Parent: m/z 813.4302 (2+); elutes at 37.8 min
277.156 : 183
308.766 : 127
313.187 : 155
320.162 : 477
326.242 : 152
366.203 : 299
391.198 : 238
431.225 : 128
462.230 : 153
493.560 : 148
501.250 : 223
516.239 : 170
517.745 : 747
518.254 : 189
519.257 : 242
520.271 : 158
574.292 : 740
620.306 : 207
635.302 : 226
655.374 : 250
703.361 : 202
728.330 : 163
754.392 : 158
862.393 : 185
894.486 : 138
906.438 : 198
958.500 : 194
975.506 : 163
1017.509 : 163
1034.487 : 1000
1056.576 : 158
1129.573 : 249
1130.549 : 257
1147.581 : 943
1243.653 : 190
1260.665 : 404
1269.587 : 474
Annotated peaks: 366.20 is y3+ +YAL; 320.16 is b3+ +TAF; 391.20 is b4+ +A; 519.26 is b6+ +GA; 620.31 is b7+ +T; 906.44 is b10+ +TGQ; 1034.49 is b11+ +Q; 1147.58 is b12+ +L; 1260.67 is b13+ +L; 501.25 is b6-H2O+; 1129.57 is b12-H2O+; 1130.55 is b12-NH3+; 277.16 is int. LY
Suggested sequence: TAFAGATTGQQLLYAL (secure)
Formula: C74H116N18O23
Calculated mass: 1624.8461 Da
Error: -0.1 ppm
Matched intensity: 47%
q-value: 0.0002
Protein: succinate dehydrogenase (sdhA, Q1D6J1)
Taxon: Myxococcus xanthus
Measured neutral mass: 1624.846 Da
Cleavage: one end was not made by the enzyme
Order not fixed by the main ion series: T1-F3, G5-A6, T8-Q10, Y14-L16

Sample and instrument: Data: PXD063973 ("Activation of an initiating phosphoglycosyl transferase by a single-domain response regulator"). Sampled organism(s): Myxococcus xanthus DK 1622. Sample conditions: strain: DK1622 background; material: cells. enzyme=trypsin. Measured on Orbitrap Exploris 480 (HCD).